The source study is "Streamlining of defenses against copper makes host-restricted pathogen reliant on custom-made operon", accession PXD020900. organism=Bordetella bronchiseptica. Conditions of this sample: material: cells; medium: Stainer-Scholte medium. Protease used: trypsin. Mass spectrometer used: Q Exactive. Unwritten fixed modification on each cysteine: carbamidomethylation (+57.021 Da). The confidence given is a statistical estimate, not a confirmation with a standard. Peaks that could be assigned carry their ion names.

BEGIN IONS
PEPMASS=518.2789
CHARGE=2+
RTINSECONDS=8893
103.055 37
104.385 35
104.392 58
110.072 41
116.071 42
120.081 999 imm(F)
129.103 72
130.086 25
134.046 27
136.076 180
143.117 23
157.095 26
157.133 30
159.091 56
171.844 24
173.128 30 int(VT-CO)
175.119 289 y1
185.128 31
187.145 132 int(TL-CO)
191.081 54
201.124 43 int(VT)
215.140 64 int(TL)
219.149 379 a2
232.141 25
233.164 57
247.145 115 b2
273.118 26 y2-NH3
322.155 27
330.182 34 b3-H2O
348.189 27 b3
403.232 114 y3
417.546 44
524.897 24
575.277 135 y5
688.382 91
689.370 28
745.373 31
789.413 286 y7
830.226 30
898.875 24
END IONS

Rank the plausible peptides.
FVTLGDLDR, probability 0.98

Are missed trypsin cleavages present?
Missed sites: 0.

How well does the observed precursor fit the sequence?
Compared with the calculated m/z (518.2771), the error amounts to +3.5 ppm.